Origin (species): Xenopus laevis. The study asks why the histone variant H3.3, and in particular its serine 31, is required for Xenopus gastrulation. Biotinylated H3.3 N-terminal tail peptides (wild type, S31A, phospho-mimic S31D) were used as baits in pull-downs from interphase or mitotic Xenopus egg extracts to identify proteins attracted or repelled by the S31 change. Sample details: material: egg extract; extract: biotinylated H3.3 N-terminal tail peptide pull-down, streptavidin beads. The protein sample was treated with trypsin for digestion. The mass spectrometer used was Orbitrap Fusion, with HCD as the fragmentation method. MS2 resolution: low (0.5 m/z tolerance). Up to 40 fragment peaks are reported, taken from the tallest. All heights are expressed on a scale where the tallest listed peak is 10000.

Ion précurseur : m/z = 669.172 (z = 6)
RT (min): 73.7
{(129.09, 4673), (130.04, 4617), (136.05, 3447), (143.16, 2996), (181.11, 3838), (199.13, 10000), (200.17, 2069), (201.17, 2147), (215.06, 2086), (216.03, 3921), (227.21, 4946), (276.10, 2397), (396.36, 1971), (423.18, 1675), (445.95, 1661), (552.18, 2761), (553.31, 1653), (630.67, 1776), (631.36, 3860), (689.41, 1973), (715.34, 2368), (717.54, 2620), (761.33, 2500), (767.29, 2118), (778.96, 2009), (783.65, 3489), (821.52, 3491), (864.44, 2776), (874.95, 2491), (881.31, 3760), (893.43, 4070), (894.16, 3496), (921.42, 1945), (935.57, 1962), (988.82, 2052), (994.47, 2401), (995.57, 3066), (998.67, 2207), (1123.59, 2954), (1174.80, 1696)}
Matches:
  LLSQPASQHGQLAAFLQAHDHLSWLHELNSQEFEK - 0.90
Modified residues: none; Elemental formula: C180H269N51O54; Matched intensity: 44%; Cleavages seen: 11 of 34; Protein match: Nuclear pore complex protein Nup133 (XELAEV_18018579mg, A0A974DD84); Residues: 898-932; Species: Xenopus laevis
Explained peaks: 129.09 -> y1-H2O, 199.13 -> a2, 227.21 -> b2, 276.10 -> y2, 423.18 -> y3, 552.18 -> y4, 630.67 -> y10++ or b12++, 767.29 -> y6, 783.65 -> y19+++, 821.52 -> y20+++, 881.31 -> y7, 894.16 -> y22+++, 994.47 -> y8, 1123.59 -> y9, 1174.80 -> y19++